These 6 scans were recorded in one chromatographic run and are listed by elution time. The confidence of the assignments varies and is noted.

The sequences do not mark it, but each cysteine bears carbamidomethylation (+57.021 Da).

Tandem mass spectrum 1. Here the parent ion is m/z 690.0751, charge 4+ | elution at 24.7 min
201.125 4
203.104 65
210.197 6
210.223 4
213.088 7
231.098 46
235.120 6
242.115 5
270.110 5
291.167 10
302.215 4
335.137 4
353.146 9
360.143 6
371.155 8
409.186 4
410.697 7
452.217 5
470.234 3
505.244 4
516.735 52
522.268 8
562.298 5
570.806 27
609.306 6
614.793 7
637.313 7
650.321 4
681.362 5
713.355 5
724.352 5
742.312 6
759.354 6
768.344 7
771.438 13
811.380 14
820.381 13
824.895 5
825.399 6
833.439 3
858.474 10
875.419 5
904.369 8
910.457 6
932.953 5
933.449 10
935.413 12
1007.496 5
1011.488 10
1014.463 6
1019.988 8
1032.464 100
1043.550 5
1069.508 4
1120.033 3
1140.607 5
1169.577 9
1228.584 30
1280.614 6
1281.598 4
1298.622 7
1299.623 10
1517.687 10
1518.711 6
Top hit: TEEGTTVSSPHISMAPVPDEERDSGK at M+1
How sure: very high, 99%
PTMs: none
Intensity explained: 66%
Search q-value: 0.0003
Explained peaks: 201.125 int(TV); 203.104 a(2); 213.088 b(2)-H2O; 231.098 b(2); 235.120 int(PH); 291.167 y(3); 360.143 b(3); 409.186 int(SSPH); 410.697 y(7)^2+; 516.735 y(9)^2+; 562.298 y(5); 614.793 y(11)^2+; 637.313 int(PHISMA); 650.321 y(12)^2+; 713.355 y(20)^3+; 759.354 y(14)^2+; 820.381 y(7); 875.419 y(16)-H2O^2+; 932.953 y(17)^2+; 933.449 y(17)^2+ 13C; 935.413 y(8); 1014.463 y(9)-H2O; 1019.988 y(19)^2+; 1032.464 y(9); 1069.508 y(20)^2+; 1120.033 y(21)^2+; 1228.584 y(11); 1281.598 y(12)-H2O; 1299.623 y(12); 1517.687 y(14)

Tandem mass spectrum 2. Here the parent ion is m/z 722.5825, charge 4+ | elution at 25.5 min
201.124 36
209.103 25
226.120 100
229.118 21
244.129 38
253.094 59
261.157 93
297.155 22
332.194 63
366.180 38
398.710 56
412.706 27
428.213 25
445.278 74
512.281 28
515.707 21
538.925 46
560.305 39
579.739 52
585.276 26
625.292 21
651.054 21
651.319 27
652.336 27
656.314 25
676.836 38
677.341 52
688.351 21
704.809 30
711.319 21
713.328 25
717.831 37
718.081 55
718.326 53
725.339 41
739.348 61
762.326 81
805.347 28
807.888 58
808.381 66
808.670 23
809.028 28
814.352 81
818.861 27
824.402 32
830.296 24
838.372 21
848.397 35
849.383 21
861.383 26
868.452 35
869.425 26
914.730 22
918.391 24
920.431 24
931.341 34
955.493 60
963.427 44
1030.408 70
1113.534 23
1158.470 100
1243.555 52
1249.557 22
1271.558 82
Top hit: unidentified

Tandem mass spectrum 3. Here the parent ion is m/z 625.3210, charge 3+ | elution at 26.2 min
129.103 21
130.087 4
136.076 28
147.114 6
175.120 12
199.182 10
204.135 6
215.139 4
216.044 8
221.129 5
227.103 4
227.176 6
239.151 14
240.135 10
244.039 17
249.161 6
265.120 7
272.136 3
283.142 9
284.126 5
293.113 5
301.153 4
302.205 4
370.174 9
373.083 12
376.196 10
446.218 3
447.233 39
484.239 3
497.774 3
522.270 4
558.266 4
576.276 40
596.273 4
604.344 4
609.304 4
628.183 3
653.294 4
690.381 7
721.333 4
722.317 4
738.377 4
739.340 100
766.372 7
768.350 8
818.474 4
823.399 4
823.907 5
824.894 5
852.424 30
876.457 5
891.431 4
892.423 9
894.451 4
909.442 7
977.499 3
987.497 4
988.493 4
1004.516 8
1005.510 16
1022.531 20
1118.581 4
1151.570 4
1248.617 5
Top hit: QKPGQSPEGLIYEASNR
How sure: moderate, 75%
Other candidates: something else [very low, 25%]
Explained peaks: 136.076 Y immonium; 175.120 y(1); 199.182 int(LI-CO); 227.103 int(PE); 227.176 int(LI); 239.151 b(2)-H2O; 240.135 b(2)-NH3; 265.120 int(YE-CO); 272.136 y(2)-NH3; 283.142 int(PGQ); 284.126 int(PEG); 293.113 int(YE); 370.174 y(6)^2+; 376.196 y(3); 446.218 b(9)-H2O^2+; 447.233 y(4); 522.270 b(5)-NH3; 558.266 y(5)-H2O; 576.276 y(5); 596.273 int(PGQSPE); 609.304 b(6)-NH3; 721.333 y(6)-H2O; 722.317 y(6)-NH3; 739.340 y(6); 852.424 b(8); 891.431 b(9)-H2O; 892.423 b(9)-NH3; 909.442 b(9); 1004.516 b(10)-H2O; 1005.510 b(10)-NH3; 1022.531 b(10); 1118.581 b(11)-NH3; 1151.570 y(10); 1248.617 y(11)

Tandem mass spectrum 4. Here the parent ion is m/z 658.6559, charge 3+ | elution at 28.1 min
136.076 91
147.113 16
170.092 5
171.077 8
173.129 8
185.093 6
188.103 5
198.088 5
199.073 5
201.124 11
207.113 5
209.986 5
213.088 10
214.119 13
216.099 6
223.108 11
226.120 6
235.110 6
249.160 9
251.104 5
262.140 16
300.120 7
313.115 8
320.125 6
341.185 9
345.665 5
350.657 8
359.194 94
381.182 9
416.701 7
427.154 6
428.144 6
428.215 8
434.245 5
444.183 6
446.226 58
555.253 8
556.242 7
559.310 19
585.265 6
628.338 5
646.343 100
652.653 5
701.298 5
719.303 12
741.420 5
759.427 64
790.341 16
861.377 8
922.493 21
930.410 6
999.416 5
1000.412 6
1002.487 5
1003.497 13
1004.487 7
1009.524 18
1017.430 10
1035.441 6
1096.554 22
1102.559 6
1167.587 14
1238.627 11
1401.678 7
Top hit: QSNN[+0.9840]KYAASSYLSLSPDK
How sure: low, 40%
Other candidates: QSN[+0.9840]NKYAASSYLSLSPDK [very low, 35%]; something else [very low, 25%]
Explained peaks (best match): 136.076 Y immonium; 147.113 y(1); 173.129 int(LS-CO); 185.093 int(SP); 188.103 a(2); 198.088 b(2)-H2O; 199.073 b(2)-NH3; 201.124 int(LS); 207.113 int(YA-CO); 213.088 int(PD); 216.099 b(2); 223.108 int(SY-CO); 235.110 int(YA); 251.104 int(SY); 262.140 y(2); 300.120 int(SPD); 313.115 b(3)-NH3; 341.185 y(3)-H2O; 359.194 y(3); 427.154 b(4)-H2O; 428.144 b(4)-NH3; 428.215 y(4)-H2O; 434.245 int(KYAA); 446.226 y(4); 555.253 b(5)-H2O; 556.242 b(5)-NH3; 559.310 y(5); 628.338 y(6)-H2O; 646.343 y(6); 652.653 p-H2O^3+; 719.303 b(6)-NH3; 741.420 y(7)-H2O; 759.427 y(7); 790.341 b(7)-NH3; 861.377 b(8)-NH3; 922.493 y(8); 1009.524 y(9); 1035.441 b(10)-NH3; 1096.554 y(10); 1167.587 y(11); 1238.627 y(12)

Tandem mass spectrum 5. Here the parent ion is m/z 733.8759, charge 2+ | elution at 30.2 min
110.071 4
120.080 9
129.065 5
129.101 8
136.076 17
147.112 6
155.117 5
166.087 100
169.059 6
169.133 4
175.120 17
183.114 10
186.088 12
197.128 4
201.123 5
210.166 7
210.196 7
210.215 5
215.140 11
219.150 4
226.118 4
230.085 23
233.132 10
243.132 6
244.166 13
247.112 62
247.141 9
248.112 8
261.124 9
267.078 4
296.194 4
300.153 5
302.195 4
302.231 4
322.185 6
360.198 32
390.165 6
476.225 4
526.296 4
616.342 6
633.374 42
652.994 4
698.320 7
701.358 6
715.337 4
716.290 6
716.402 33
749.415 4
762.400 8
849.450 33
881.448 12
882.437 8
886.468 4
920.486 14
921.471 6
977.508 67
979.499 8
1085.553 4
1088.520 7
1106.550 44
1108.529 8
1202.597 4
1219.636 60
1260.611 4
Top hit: VM[+15.9949]LEGASEPLTFR at M+1
How sure: very high, 99%
PTMs: oxidation on M2
Intensity explained: 49%
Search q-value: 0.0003
Explained peaks: 120.080 F immonium; 129.065 int(GA); 175.120 y(1); 183.114 b(2)-CH4SO; 197.128 int(LT-H2O); 215.140 int(LT); 247.112 b(2); 322.185 y(2); 360.198 b(3); 616.342 y(5)-NH3; 633.374 y(5); 849.450 y(7); 920.486 y(8); 977.508 y(9); 1106.550 y(10); 1219.636 y(11)

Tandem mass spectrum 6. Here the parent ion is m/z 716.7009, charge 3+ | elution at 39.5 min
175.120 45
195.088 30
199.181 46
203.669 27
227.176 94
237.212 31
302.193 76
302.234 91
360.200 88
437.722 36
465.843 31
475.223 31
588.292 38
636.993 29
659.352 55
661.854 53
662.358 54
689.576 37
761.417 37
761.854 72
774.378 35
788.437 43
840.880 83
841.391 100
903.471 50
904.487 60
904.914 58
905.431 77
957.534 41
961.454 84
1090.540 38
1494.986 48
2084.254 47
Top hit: ILLQGTPVAQMAEDAIDANR with a sodium ion in place of a proton (+21.982 Da) (unlocalised)
How sure: low, 40%
Other candidates: something else [low, 60%]
Explained peaks: 175.120 y(1); 199.181 a(2); 227.176 b(2); 360.200 y(3); 475.223 y(4); 659.352 y(6); 761.854 y(14)^2+; 774.378 y(7); 840.880 y(16)^2+; 904.914 y(17)^2+; 961.454 y(18)^2+

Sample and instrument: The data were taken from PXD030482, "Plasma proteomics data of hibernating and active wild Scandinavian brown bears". Taxon: Ursus arctos arctos. Conditions of this sample: material: blood plasma (EDTA); extract: 50K MWCO filter permeate. Proteins were digested with trypsin. The spectra come from Q Exactive HF, and fragmentation was by HCD.